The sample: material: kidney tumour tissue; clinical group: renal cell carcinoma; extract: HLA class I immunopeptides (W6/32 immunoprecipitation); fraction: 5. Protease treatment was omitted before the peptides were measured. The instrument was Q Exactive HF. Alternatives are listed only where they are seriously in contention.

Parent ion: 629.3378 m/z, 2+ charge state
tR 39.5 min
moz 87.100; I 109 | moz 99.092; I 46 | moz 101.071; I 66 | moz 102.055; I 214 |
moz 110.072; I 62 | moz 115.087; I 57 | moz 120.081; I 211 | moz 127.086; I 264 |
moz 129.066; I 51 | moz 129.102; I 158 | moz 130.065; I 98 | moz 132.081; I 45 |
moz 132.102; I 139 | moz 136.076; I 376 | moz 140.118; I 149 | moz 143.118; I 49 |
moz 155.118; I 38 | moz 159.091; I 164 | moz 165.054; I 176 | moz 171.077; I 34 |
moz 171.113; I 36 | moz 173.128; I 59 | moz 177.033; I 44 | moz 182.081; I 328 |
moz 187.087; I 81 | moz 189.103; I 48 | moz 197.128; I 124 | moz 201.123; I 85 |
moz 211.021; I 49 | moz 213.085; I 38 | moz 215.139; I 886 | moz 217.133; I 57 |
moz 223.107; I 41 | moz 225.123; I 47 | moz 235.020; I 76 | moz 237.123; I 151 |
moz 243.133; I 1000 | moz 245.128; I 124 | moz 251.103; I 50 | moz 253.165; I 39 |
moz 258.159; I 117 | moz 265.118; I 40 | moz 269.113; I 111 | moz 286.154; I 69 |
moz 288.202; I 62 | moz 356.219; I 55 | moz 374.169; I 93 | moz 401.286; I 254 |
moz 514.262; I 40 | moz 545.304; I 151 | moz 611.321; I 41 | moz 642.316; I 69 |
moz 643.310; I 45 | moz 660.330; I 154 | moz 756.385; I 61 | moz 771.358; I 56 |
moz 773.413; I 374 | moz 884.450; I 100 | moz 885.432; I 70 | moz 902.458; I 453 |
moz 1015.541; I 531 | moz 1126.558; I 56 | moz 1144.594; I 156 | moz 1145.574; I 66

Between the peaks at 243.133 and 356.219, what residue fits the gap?
A difference of 113.086 is observed; it matches leucine or isoleucine (L/I), residue mass 113.084.

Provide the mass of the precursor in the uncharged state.
(m/z − 1.00728) × 2 = 1256.661 Da.

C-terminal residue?
L/I (leucine or isoleucine).

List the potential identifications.
IEIELDRQEL
Certainty: 0.99

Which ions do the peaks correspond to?
m/z 101.07: Q immonium
m/z 102.06: E immonium
m/z 132.10: y1
m/z 215.14: a2
m/z 225.12: b2-H2O
m/z 243.13: b2
m/z 356.22: b3
m/z 514.26: int(ELDR)
m/z 545.30: y4
m/z 642.32: y5-H2O
m/z 643.31: y5-NH3
m/z 660.33: y5
m/z 756.39: y6-NH3
m/z 773.41: y6
m/z 884.45: y7-H2O
m/z 885.43: y7-NH3
m/z 902.46: y7
m/z 1015.54: y8
m/z 1144.59: y9

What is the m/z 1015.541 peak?
The annotation at m/z 1015.541 is y8, which stands for the last 8 residues (IELDRQEL), charge 1+.